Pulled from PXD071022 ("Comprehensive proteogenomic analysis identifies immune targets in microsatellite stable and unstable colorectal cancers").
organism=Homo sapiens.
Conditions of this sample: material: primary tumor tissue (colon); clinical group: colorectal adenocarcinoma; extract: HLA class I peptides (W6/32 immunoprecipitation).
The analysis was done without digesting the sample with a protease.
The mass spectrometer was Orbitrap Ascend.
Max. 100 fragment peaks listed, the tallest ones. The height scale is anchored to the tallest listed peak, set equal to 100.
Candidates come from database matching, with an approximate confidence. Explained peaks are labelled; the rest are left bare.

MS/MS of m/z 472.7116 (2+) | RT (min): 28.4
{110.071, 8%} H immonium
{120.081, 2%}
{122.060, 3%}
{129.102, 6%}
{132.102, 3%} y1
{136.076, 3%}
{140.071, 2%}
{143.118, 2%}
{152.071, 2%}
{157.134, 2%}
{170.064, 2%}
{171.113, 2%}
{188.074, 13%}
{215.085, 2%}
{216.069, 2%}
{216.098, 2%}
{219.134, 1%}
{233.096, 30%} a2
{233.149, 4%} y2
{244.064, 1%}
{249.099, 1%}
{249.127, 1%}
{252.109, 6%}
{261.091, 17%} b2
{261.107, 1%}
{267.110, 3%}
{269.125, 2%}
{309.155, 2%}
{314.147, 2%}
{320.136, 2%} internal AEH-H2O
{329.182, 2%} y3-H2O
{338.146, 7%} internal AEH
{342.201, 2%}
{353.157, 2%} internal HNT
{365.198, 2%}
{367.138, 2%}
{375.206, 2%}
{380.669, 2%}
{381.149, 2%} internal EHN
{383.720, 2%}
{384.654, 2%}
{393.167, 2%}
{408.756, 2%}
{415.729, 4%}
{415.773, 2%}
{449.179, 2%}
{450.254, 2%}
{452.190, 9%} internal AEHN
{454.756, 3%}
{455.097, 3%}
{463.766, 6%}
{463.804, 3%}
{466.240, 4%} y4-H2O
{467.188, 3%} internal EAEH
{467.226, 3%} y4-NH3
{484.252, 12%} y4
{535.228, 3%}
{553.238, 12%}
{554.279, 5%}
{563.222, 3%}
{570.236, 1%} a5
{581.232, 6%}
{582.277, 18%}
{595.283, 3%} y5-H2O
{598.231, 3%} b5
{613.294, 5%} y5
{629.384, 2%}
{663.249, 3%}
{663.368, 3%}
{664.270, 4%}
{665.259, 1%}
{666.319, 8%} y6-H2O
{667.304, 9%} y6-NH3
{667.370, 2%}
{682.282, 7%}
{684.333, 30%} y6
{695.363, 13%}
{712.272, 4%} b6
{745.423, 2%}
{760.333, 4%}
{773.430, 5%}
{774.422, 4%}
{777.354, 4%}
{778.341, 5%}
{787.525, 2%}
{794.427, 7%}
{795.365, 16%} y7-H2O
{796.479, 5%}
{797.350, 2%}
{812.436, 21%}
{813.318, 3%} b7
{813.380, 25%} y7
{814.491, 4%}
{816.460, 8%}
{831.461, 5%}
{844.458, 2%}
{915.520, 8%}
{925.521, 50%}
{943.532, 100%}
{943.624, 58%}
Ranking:
- MEAEHNTL: high
Elemental formula: C38H61N11O15S | Monoisotopic mass: 943.4069 Da | Error: +1.8 ppm | Bond coverage: 7 of 7 | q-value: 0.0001 | Source protein: Golgin subfamily B member 1 (GOLGB1, Q14789) | Neutral mass: 943.409 Da | Residues whose order the peaks leave open: none